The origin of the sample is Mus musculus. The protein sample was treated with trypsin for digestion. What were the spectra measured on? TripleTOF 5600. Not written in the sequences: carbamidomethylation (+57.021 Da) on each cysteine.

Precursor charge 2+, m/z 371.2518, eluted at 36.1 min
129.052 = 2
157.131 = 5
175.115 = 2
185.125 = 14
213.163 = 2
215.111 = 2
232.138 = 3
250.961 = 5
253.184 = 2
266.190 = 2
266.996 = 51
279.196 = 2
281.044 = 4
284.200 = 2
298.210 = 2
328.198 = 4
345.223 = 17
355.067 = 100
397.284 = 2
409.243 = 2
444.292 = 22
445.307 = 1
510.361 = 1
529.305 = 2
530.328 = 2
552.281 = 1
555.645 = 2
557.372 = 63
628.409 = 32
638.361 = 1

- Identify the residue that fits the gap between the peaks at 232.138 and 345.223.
  The match is leucine or isoleucine (L/I): gap 113.085, residue mass 113.084.

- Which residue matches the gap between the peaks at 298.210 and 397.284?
  For a gap of 99.074, the match is valine (V), with residue mass 99.068.

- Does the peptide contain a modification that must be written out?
  Negative.

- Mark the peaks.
  - 175.12: y(1) +R
- 232.14: y(2) +G
- 345.22: y(3) +L
- 444.29: y(4) +V
- 557.37: y(5) +I
- 279.20: y(5)(2+)
- 628.41: y(6) +A
- 185.13: b(2) +IA
- 298.21: b(3) +I
- 397.28: b(4) +V
- 510.36: b(5) +L
- 215.11: y(2)-17
- 328.20: y(3)-17
- 157.13: a(2)

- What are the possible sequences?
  {"IAIVLGR": 0.99}

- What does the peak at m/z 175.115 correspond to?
  It is y(1) at m/z 175.115: the last residue (R), charge 1+.

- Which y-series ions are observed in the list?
  y1, y2, y3, y4, y5 and y6.

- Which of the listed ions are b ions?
  b2, b3, b4 and b5.